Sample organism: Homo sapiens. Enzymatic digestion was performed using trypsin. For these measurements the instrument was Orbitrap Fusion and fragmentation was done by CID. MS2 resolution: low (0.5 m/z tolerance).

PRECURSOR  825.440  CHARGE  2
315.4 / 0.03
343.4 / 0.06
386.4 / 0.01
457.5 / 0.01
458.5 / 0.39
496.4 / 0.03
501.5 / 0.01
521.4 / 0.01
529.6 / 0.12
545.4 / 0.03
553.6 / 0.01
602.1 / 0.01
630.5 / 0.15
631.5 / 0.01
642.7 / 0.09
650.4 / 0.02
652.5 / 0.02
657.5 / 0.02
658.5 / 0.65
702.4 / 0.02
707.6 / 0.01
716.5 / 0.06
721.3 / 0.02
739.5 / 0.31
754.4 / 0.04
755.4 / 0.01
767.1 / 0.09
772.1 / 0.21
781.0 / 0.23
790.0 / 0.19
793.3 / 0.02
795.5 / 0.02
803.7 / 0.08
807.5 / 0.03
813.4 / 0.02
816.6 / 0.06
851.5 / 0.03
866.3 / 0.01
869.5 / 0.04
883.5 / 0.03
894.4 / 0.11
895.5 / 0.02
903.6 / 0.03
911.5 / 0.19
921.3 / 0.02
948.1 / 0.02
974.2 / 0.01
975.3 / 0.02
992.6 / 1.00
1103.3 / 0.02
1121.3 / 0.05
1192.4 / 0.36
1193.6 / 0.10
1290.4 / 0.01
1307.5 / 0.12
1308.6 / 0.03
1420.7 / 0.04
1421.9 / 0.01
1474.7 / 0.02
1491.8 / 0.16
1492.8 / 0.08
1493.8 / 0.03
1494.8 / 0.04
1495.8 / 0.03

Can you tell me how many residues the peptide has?
The peptide is 13 residues long.

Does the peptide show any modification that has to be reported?
Yes. The peptide carries the following: a TMT 6/10/11-plex tag on the N-terminus.

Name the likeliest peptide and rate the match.
[TMT6plex]-LDAEPRPPPTQEA
Conf.: secure, 99%

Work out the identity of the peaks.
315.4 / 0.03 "a1"
343.4 / 0.06 "b1"
386.4 / 0.01 "?"
457.5 / 0.01 "?"
458.5 / 0.39 "b2"
496.4 / 0.03 "?"
501.5 / 0.01 "?"
521.4 / 0.01 "?"
529.6 / 0.12 "b3"
545.4 / 0.03 "y5"
553.6 / 0.01 "?"
602.1 / 0.01 "?"
630.5 / 0.15 "a4"
631.5 / 0.01 "?"
642.7 / 0.09 "y6"
650.4 / 0.02 "?"
652.5 / 0.02 "b10 2+"
657.5 / 0.02 "?"
658.5 / 0.65 "b4"
702.4 / 0.02 "?"
707.6 / 0.01 "?"
716.5 / 0.06 "b11 2+"
721.3 / 0.02 "?"
739.5 / 0.31 "y7"
754.4 / 0.04 "?"
755.4 / 0.01 "?"
767.1 / 0.09 "?"
772.1 / 0.21 "b12-H2O 2+"
781.0 / 0.23 "b12 2+"
790.0 / 0.19 "?"
793.3 / 0.02 "?"
795.5 / 0.02 "?"
803.7 / 0.08 "?"
807.5 / 0.03 "?"
813.4 / 0.02 "?"
816.6 / 0.06 "precursor-H2O 2+"
851.5 / 0.03 "?"
866.3 / 0.01 "?"
869.5 / 0.04 "?"
883.5 / 0.03 "?"
894.4 / 0.11 "b6-NH3"
895.5 / 0.02 "b6-NH3 isotope"
903.6 / 0.03 "?"
911.5 / 0.19 "b6"
921.3 / 0.02 "?"
948.1 / 0.02 "?"
974.2 / 0.01 "?"
975.3 / 0.02 "?"
992.6 / 1.00 "y9"
1103.3 / 0.02 "?"
1121.3 / 0.05 "?"
1192.4 / 0.36 "y11"
1193.6 / 0.10 "y11 isotope"
1290.4 / 0.01 "?"
1307.5 / 0.12 "y12"
1308.6 / 0.03 "y12 isotope"
1420.7 / 0.04 "?"
1421.9 / 0.01 "?"
1474.7 / 0.02 "?"
1491.8 / 0.16 "?"
1492.8 / 0.08 "?"
1493.8 / 0.03 "?"
1494.8 / 0.04 "?"
1495.8 / 0.03 "?"

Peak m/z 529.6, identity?
The peak at m/z 529.6 is the ion b3, which here means the first 3 residues (LDA), charge 1+.

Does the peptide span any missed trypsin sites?
No missed sites.

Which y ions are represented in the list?
y5, y6, y7, y9, y11 and y12.